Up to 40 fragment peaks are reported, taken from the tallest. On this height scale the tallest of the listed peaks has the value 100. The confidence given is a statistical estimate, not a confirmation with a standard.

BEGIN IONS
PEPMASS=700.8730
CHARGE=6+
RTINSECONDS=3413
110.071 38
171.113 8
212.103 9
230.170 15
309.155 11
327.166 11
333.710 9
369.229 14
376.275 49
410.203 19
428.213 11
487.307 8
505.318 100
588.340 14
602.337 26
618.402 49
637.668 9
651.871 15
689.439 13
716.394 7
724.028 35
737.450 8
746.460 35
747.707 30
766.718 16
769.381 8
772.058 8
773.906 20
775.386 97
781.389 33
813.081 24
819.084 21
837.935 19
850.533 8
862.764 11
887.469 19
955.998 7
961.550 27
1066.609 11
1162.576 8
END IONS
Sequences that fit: {"[+229.1629]-VISHAISEHVEDAGVHSGDATLMLPTQTISQGAIEK[+229.1629]": "99%"}
PTMs: a TMT 6/10/11-plex tag on the N-terminus and a TMT 6/10/11-plex tag on K36 | Molecular formula: C176[13C]8H301N47[15N]2O60S | Calculated mass: 4199.1938 Da | Intensity explained: 79% | Cleavages seen: 23 of 35 | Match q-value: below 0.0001 | Organism: Mus musculus | Measured neutral mass: 4199.194 Da | Order taken from the database: V1-H4, S7-E8, A13-G14, S17-D19, L24-Q27, T28-I29, S30-Q31
Marked peaks: 110.07: Imm-H | 230.17: cleaved tag | 309.16: int. PTQ-H2O | 327.17: int. PTQ | 333.71: b4 2+ | 369.23: b5 2+ | 376.28: y1 | 428.21: int. PTQT | 487.31: y2-H2O | 505.32: y2 | 588.34: y9 2+ | 602.34: b9 2+ | 618.40: y3 | 637.67: b16 3+ | 651.87: b10 2+ | 689.44: y4 | 716.39: b11 2+ | 724.03: b19 3+ | 737.45: b5 | 746.46: y5 | 747.71: b20 3+ | 773.91: b12 2+ | 781.39: b21 3+ | 819.08: b22 3+ | 837.94: b14 2+ | 850.53: b6 | 862.76: b23 3+ | 887.47: b15 2+ | 956.00: b16 2+ | 961.55: y7 | 1066.61: b8 | 1162.58: b21-H2O 2+

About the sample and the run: The biological source of the sample is Mus musculus. Experimental condition: strain: C57BL/6N; sex: male and female mixed in TMT set. Peptides were produced with trypsin as the protease. Instrument = Orbitrap Exploris 240; fragmentation = HCD.